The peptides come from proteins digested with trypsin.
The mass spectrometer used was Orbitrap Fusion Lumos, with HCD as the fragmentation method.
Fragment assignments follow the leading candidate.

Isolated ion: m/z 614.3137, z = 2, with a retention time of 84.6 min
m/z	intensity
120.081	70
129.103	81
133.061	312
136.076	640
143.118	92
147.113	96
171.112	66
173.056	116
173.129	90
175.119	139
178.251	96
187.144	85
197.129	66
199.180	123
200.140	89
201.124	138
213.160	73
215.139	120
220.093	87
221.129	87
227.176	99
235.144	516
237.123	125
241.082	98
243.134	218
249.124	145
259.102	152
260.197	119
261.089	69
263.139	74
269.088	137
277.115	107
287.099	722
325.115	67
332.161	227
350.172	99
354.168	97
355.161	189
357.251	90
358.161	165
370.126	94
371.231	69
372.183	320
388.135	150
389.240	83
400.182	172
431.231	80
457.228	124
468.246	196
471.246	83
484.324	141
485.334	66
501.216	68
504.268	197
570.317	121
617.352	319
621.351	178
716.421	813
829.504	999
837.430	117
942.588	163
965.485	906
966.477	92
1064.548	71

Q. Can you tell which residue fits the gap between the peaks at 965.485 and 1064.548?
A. gap=99.063; residue=valine (V); residue mass=99.068

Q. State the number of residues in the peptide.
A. A total of 10 residues.

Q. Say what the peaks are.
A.
175.119	y1+ +R
621.351	y4+ +WFI
837.430	y6+ +TD
965.485	y8+ +GA
1064.548	y9+ +V
263.139	b2+ +YV
235.144	a2+
120.081	imm(F)
136.076	imm(Y)

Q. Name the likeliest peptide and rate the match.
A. YVGATDWFIR, confident, 99%
Likely co-fragmented peptide: DGNIIVLDELK (2+, m/z 614.84): y1+ 147.113, b2+ 173.056, y2+ 260.197, b3+ 287.099, y3+ 389.240, b4+ 400.182, y4+ 504.268, y5+ 617.352, y6+ 716.421, y7+ 829.504, y8+ 942.588